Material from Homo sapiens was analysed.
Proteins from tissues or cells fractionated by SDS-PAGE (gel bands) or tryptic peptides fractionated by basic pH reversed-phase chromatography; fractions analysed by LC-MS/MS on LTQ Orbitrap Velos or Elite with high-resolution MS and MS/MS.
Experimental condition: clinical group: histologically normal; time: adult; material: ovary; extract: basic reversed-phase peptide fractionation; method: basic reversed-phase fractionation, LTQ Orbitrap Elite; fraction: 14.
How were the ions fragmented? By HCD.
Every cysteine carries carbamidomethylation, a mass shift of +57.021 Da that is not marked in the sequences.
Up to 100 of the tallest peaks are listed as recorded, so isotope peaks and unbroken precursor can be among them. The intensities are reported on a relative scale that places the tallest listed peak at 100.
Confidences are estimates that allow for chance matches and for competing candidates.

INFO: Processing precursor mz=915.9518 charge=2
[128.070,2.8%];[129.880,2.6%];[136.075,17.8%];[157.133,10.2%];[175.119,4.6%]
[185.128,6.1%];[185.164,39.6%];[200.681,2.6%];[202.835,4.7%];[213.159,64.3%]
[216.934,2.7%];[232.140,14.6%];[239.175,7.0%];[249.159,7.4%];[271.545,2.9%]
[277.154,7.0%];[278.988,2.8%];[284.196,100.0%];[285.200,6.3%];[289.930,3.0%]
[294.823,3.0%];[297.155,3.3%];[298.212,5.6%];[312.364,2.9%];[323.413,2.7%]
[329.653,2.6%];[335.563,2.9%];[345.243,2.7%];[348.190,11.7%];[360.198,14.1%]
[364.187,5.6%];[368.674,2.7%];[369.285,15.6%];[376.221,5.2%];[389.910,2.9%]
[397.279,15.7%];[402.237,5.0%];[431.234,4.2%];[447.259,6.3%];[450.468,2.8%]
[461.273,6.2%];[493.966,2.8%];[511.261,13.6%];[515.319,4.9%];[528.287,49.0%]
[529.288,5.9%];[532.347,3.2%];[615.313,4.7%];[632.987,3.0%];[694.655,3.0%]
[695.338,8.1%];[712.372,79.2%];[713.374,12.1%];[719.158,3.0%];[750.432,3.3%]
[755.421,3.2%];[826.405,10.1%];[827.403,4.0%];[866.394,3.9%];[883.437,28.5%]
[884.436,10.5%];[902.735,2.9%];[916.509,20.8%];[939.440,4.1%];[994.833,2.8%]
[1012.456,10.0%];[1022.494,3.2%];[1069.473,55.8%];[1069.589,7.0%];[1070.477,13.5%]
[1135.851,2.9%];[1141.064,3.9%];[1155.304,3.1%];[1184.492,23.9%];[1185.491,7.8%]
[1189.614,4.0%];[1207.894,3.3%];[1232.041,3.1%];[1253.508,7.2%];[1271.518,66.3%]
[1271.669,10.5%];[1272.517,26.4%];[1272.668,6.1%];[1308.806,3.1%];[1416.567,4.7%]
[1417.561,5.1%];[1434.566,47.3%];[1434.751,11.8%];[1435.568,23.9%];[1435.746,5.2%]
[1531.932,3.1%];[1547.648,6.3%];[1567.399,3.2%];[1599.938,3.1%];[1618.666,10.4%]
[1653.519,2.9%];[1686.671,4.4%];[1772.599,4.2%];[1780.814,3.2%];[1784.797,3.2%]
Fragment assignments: 175.119: y1 | 232.140: y2 | 360.198: y3 | 431.234: y4 | 528.287: y5 | 615.313: y6 | 712.372: y7 | 883.437: y9 | 213.159: b2 | 284.196: b3 | 397.279: b4 | 511.261: y5-NH3 | 185.164: a2 | 369.285: a4 | 157.133: int AL-CO | 185.128: int AL | 249.159: int LY-CO | 277.154: int LY | 297.155: int PAQ | 348.190: int ALY | 364.187: int LYS | 447.259: int VALY | 136.075: imm. Y | 285.200: b3+i | 529.288: y5+i | 713.374: y7+i | 884.436: y9+i
Proposed peptide: LVALYSDGEGNPSPAQGR (99%)
Calculated monoisotopic mass: 1829.8908 Da; Error: -1.0 ppm; Explained intensity: 50%; Protein: Collagen alpha-1(XII) chain (COL12A1, Q99715); Protein positions: 2004-2021; Observed mass: 1829.889 Da; Order taken from the database: L1-V2, Y5-E9, G10-N11